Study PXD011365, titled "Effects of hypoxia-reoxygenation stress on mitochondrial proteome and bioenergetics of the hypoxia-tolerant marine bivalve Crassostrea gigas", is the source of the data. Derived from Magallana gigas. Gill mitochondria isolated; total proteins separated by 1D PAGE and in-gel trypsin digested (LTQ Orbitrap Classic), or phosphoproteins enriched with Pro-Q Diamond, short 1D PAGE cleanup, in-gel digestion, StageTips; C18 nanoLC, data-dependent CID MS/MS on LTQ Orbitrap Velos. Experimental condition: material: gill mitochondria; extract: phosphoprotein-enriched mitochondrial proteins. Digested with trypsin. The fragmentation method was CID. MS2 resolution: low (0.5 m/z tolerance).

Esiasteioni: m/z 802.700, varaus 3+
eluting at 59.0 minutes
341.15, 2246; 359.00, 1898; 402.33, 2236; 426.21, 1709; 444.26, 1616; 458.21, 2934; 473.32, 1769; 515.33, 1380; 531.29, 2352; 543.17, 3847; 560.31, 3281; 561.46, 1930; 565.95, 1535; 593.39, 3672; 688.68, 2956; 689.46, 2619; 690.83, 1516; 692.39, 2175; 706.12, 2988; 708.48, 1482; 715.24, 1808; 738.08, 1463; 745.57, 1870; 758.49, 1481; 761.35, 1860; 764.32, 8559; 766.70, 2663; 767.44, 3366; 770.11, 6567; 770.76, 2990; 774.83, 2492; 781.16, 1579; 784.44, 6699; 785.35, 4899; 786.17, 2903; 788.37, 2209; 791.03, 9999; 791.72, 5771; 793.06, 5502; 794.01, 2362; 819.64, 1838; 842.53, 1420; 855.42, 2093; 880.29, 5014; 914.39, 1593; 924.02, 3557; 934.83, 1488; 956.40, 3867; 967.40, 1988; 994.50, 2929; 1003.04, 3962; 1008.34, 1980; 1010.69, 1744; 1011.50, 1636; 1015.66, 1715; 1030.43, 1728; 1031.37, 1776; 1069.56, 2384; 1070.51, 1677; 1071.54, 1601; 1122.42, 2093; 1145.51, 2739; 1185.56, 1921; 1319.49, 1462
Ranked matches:
#1 VSSKPEDDLVDVNQC[+71.0371]NTNSDR, probability 40%
Neutral mass: 2405.078 Da
Fragment ions:
- b4, 402.33
- b11(2+), 593.39
- b14(2+), 764.32
- y20(3+), 770.11
- y13(2+), 774.83
- y7, 880.29
- y17(2+), 1003.04
- y8, 1008.34
- b18(2+), 1015.66
- y9, 1122.42
- b11, 1185.56